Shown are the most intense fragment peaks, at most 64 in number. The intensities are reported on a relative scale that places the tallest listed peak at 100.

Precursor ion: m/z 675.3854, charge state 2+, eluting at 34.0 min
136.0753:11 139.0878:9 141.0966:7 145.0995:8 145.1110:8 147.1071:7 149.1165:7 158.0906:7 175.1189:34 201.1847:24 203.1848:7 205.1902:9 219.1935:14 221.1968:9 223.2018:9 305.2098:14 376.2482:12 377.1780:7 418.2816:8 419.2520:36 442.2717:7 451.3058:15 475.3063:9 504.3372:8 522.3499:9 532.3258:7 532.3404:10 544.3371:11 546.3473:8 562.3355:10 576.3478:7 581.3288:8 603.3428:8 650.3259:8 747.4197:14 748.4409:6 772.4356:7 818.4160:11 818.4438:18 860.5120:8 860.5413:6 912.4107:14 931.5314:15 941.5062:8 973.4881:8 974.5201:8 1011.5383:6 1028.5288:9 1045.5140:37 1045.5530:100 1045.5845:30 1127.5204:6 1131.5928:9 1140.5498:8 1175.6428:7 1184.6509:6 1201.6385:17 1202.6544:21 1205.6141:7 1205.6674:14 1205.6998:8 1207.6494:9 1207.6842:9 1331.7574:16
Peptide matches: {"(itraq8)-NLSQILSDR": "firm"}
Modifications: an iTRAQ 8-plex tag on the N-terminus; Bond coverage: 6 of 8; Protein match: Band 7 domain-containing protein (STOM, A0ABI7WYG0); Residues: 185-193; Organism: Felis catus; Observed mass: 1348.756 Da; Order taken from the database: S3-Q4, S7-D8
Peak identities: y1-NH3 = 158.0906 | y1 = 175.1189 | intact tag = 305.2098 | y3 = 377.1780 | b1 = 419.2520 | a2 = 504.3372 | b2 = 532.3404 | y5 = 603.3428 | b4 = 747.4197 | y7 = 818.4438 | b5 = 860.5120 | y8 = 931.5314 | b8 = 1175.6428

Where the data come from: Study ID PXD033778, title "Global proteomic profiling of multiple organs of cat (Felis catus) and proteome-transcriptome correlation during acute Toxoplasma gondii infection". Source species: Felis catus. Sample details: time: 7 days post-infection. Digestion of the proteins employed trypsin. Mass spectrometer used: TripleTOF 5600.